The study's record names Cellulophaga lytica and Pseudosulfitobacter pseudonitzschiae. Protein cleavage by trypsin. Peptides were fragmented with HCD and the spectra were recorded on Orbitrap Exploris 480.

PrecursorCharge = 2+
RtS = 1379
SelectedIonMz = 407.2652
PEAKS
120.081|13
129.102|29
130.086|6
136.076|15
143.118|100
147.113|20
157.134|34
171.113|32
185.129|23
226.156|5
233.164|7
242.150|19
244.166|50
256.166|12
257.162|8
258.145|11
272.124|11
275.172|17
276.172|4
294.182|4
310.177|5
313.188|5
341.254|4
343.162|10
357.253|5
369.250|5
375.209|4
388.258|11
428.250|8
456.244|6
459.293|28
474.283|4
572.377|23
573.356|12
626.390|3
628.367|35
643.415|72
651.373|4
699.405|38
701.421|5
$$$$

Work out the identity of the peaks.
147.113 (y1), 275.172 (y2), 388.258 (y3), 459.293 (y4), 572.377 (y5), 643.415 (y6), 171.113 (b2), 242.150 (b3), 129.102 (y1-H2O), 130.086 (y1-NH3), 257.162 (y2-H2O), 258.145 (y2-NH3), 626.390 (y6-NH3), 143.118 (a2), 256.166 (internal-ALA), 313.188 (internal-AIQ), 369.250 (internal-IALA)

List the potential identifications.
{"GIALAIQK": "99%"}
Looks chimeric with: IAGVDIPK/2 at m/z 406.75, with 185.129 (b2), 244.166 (y2), 357.253 (y3), 456.244 (b5), 628.367 (y6), 699.405 (y7)